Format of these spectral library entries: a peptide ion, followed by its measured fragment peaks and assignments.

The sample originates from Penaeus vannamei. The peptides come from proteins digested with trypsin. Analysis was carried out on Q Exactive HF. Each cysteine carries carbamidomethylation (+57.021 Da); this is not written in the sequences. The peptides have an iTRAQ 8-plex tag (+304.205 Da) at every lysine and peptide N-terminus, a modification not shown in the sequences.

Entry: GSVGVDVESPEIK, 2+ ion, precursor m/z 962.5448
-----
109.61 / 7%
139.09 / 13%
143.10 / 28%
145.10 / 44%
145.11 / 12%
149.12 / 13%
157.10 / 8%
163.11 / 18%
169.10 / 9%
175.12 / 19%
188.11 / 9%
192.16 / 7%
201.18 / 100%
203.18 / 10%
205.19 / 13%
218.48 / 8%
219.19 / 62%
221.19 / 9%
223.20 / 14%
227.10 / 12%
239.60 / 7%
253.08 / 16%
305.21 / 28%
362.23 / 30% [b1]
404.27 / 24%
406.26 / 12%
421.27 / 11% [a2]
431.25 / 9% [b2-H2O]
434.25 / 12%
436.25 / 14%
448.19 / 8%
449.26 / 30% [b2]
451.32 / 71% [y1]
503.35 / 13%
509.75 / 9%
519.22 / 11%
520.34 / 16% [a3]
530.33 / 9% [b3-H2O]
548.33 / 30% [b3]
564.40 / 22% [y2]
565.29 / 9%
605.35 / 28% [b4]
704.42 / 24% [b5]
717.44 / 25%
790.50 / 21% [y4]
804.44 / 13%
819.45 / 46% [b6]
861.44 / 13%
877.51 / 9%
918.52 / 16% [b7]
919.29 / 10%
919.48 / 17%
945.46 / 14%
1047.56 / 15% [b8]
1117.56 / 9%
1134.59 / 18% [b9]
1360.69 / 9% [b11]
1601.84 / 11%
1619.87 / 15%
-----
Estimated confidence: 0.99

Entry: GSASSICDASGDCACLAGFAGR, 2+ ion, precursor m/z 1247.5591
-----
139.09 / 5%
141.09 / 13%
143.10 / 7%
145.10 / 8%
147.11 / 11%
149.12 / 4%
163.11 / 4%
175.12 / 8% [y1]
201.18 / 17%
203.18 / 3%
219.19 / 11%
232.14 / 5% [y2]
303.18 / 6% [y3]
304.22 / 5%
305.21 / 16%
362.23 / 18% [b1]
387.15 / 9%
390.30 / 10%
418.29 / 100%
421.27 / 5% [a2]
431.25 / 5% [b2-H2O]
449.26 / 14% [b2]
450.25 / 4% [y4]
486.22 / 7%
492.31 / 6% [a3]
502.29 / 3% [b3-H2O]
507.27 / 12% [y5]
520.30 / 12% [b3]
555.24 / 4%
578.31 / 10% [y6]
579.33 / 4%
589.33 / 3% [b4-H2O]
602.38 / 3%
607.33 / 10% [b4]
654.31 / 4%
676.36 / 9% [b5-H2O]
691.39 / 4% [y7]
694.37 / 13% [b5]
779.46 / 3% [a6]
789.44 / 5% [b6-H2O]
804.44 / 18%
807.45 / 8% [b6]
812.38 / 6%
830.39 / 4%
851.42 / 5% [y8]
903.50 / 11%
972.53 / 3%
990.54 / 9%
991.52 / 4%
1071.59 / 5%
1082.50 / 37% [b8]
1089.61 / 6%
1146.63 / 15%
1153.55 / 4% [b9]
1203.66 / 10%
1219.68 / 8%
1229.67 / 12%
1238.56 / 5% [prec-H2O^2]
1254.54 / 5% [y12]
1341.57 / 7% [y13]
1412.61 / 24% [b12]
1527.63 / 4% [y15]
1687.66 / 6% [y16]
2189.91 / 7%
-----
Estimated confidence: 0.99

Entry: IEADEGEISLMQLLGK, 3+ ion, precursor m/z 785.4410
-----
101.07 / 7% [Q immonium]
102.06 / 7% [E immonium]
104.05 / 14% [M immonium]
110.07 / 5%
143.10 / 10%
145.10 / 15%
145.11 / 7%
163.11 / 5%
173.13 / 4% [internal-IS-CO]
175.12 / 6%
183.11 / 12% [internal-IS-H2O]
187.07 / 11% [internal-AD]
197.13 / 5%
201.12 / 12% [internal-IS]
201.18 / 38%
217.14 / 5%
219.19 / 40%
225.16 / 7%
242.15 / 5% [internal-QL]
253.08 / 54%
255.09 / 17%
260.11 / 23% [internal-MQ]
290.15 / 6%
305.21 / 13% [cleaved tag]
310.18 / 23%
366.16 / 6%
369.18 / 5%
373.19 / 9% [internal-LMQ]
409.25 / 9%
418.30 / 24% [b1]
422.78 / 4%
451.32 / 31% [y1]
460.24 / 6%
507.34 / 7%
508.34 / 100% [y2]
522.35 / 5%
524.27 / 8%
524.76 / 14%
547.34 / 14% [b2]
581.30 / 6%
615.81 / 31%
618.38 / 9% [b3]
621.42 / 57% [y3]
624.82 / 17%
653.40 / 5%
666.28 / 5%
672.35 / 8%
733.40 / 14% [b4]
734.51 / 20% [y4]
845.54 / 7% [y5-NH3]
860.46 / 6% [y13-NH3^2]
862.42 / 17%
867.45 / 4%
878.34 / 7%
879.35 / 7%
919.46 / 14% [b6]
993.61 / 7% [y6]
1048.51 / 63% [b7]
1161.60 / 17% [b8]
1186.46 / 8%
1230.62 / 37% [b9-H2O]
1248.62 / 14% [b9]
1343.70 / 8% [b10-H2O]
1361.70 / 6% [b10]
-----
Estimated confidence: 0.99

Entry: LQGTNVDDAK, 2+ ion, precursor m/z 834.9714
-----
141.09 / 14%
143.10 / 30%
143.11 / 13%
145.10 / 42%
145.11 / 14%
147.11 / 15%
149.12 / 6%
158.08 / 7%
160.09 / 6%
161.11 / 7%
163.11 / 23%
175.12 / 10%
188.11 / 14%
201.18 / 100%
202.18 / 6%
203.18 / 23%
205.19 / 7%
219.19 / 70%
219.31 / 7%
219.33 / 6%
221.19 / 14%
223.20 / 9%
301.41 / 7%
304.23 / 8%
305.21 / 35% [cleaved tag]
328.17 / 6%
362.23 / 13%
388.23 / 7%
390.30 / 14% [a1]
418.29 / 74% [b1]
451.31 / 30% [y1]
522.26 / 12%
522.35 / 48% [y2]
546.35 / 34% [b2]
603.37 / 8% [b3]
637.38 / 18% [y3]
653.30 / 8%
675.87 / 6%
704.41 / 7% [b4]
734.43 / 6%
752.41 / 10% [y4]
764.37 / 10%
818.47 / 16% [b5]
826.45 / 10% [prec-NH3^2]
930.41 / 6%
965.52 / 6% [y6]
1032.55 / 9% [b7]
1033.57 / 6%
1123.59 / 10% [y8]
1124.57 / 6%
1147.59 / 22% [b8]
1148.58 / 10%
1234.62 / 8% [y9-NH3]
1235.65 / 8%
1236.63 / 7%
1251.66 / 6% [y9]
1347.69 / 6%
1363.72 / 6%
1364.73 / 32%
1450.74 / 12%
1451.72 / 9%
1508.81 / 9%
1526.82 / 7%
1527.82 / 8%
-----
Estimated confidence: 0.99